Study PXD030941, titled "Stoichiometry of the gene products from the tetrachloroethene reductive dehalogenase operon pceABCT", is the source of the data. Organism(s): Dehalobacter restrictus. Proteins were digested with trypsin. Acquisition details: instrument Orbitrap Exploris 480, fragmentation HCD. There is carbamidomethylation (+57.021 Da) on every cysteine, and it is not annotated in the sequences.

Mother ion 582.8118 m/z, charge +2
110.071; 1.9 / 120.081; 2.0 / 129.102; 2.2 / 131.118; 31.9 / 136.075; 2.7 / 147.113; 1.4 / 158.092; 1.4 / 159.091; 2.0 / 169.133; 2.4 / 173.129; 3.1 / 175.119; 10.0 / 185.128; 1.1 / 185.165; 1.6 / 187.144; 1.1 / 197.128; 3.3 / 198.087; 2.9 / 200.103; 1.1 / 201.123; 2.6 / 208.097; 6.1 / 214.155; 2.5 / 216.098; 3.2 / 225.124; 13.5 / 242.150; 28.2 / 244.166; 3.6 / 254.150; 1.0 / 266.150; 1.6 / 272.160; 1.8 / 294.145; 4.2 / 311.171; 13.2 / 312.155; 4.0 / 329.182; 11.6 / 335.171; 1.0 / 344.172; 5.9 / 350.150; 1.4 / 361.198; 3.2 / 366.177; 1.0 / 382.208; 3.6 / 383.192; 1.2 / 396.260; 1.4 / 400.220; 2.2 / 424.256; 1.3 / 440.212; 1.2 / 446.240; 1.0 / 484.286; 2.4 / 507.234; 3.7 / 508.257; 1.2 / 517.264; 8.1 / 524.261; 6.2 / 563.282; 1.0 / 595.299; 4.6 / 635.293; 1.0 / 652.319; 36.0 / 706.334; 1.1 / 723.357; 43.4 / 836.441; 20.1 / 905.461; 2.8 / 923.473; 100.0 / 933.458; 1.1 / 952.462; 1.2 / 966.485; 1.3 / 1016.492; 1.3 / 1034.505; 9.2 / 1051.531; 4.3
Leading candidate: LQSLAGAYWR, probability 99%
Molecular formula: C54H81N15O14 | Theoretical neutral mass: 1163.6087 Da | Precursor error: +0.3 ppm | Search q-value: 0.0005 | Protein match: Threonine--tRNA ligase (thrS, A0A857DG65) | Protein positions: 197-206 | Observed mass: 1163.609 Da | Order taken from the database: none
Labelled peaks:
  175.119 y1 +R
  361.198 y2 +W
  524.261 y3 +Y
  595.299 y4 +A
  652.319 y5 +G
  723.357 y6 +A
  836.441 y7 +L
  923.473 y8 +S
  1051.531 y9 +Q
  242.150 b2 +LQ
  329.182 b3 +S
  158.092 y1-NH3
  344.172 y2-NH3
  507.234 y3-NH3
  635.293 y5-NH3
  706.334 y6-NH3
  905.461 y8-H2O
  1034.505 y9-NH3
  517.264 y9-H2O²⁺
  225.124 b2-NH3
  311.171 b3-H2O
  312.155 b3-NH3
  424.256 b4-H2O
  214.155 a2
  173.129 internal SL-CO
  185.128 internal LA
  198.087 internal QS-H2O
  200.103 internal AGA
  201.123 internal SL
  216.098 internal QS
  254.150 internal SLA-H2O
  272.160 internal SLA
  350.150 internal YW
  400.220 internal QSLA
  136.075 Imm-Y
  159.091 Imm-W